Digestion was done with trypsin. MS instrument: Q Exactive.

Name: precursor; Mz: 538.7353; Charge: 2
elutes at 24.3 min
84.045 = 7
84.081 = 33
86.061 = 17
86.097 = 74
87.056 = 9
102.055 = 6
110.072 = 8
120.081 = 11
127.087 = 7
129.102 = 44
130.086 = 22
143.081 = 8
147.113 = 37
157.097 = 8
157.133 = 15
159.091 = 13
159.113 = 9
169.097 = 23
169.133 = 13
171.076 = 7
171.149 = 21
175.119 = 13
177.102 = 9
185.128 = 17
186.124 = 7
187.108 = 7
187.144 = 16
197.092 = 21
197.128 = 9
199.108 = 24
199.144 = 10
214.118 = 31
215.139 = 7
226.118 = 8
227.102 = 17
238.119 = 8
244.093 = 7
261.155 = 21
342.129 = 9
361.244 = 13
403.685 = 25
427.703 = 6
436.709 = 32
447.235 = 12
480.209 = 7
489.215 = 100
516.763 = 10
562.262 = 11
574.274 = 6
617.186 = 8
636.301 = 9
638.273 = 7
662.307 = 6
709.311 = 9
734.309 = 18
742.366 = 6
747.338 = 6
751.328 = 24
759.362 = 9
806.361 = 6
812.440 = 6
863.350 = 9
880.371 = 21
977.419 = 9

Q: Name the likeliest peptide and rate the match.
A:
* VNEGDDWNK	secure, 99%

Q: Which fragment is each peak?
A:
| m/z | ion |
|---|---|
| 84.045 | E-H2O immonium |
| 84.081 | K-NH3 immonium |
| 87.056 | N immonium |
| 102.055 | E immonium |
| 129.102 | y1-H2O |
| 130.086 | y1-NH3 |
| 147.113 | y1 |
| 159.091 | W immonium |
| 186.124 | a2 |
| 197.092 | b2-NH3 |
| 214.118 | b2 |
| 261.155 | y2 |
| 447.235 | y3 |
| 562.262 | y4 |
| 734.309 | y6 |
| 863.350 | y7 |

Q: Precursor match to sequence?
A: A theoretical m/z of 538.7358 puts the error at -0.9 ppm.

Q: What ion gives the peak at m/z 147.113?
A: What appears at m/z 147.113 is y1, namely the last residue (K), charge 1+.